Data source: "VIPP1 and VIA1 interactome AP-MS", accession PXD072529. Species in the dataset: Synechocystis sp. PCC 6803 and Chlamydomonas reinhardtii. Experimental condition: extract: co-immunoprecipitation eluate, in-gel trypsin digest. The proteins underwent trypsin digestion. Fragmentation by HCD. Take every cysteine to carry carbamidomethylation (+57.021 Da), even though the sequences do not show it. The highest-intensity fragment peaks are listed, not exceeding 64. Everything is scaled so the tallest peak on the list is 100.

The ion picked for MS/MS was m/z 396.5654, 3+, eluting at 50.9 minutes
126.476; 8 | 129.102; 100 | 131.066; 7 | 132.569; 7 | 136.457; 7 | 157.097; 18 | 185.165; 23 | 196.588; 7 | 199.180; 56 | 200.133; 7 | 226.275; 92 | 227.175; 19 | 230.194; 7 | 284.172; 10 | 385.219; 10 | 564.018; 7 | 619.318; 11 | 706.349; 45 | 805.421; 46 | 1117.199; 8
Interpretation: GVLIVSYATHK - firm, 99%
Modifications: none
Calculated monoisotopic mass: 1186.6710 Da
Intensity explained: 64%
Bonds covered: 6 of 10
Residues whose order the peaks leave open: G1-V2, Y7-A8, H10-K11
What each peak is: y2 = 284.172 | y3 = 385.219 | y5 = 619.318 | y6 = 706.349 | y7 = 805.421 | b2 = 157.097 | a2 = 129.102 | int. LI-CO = 199.180 | int. LI = 227.175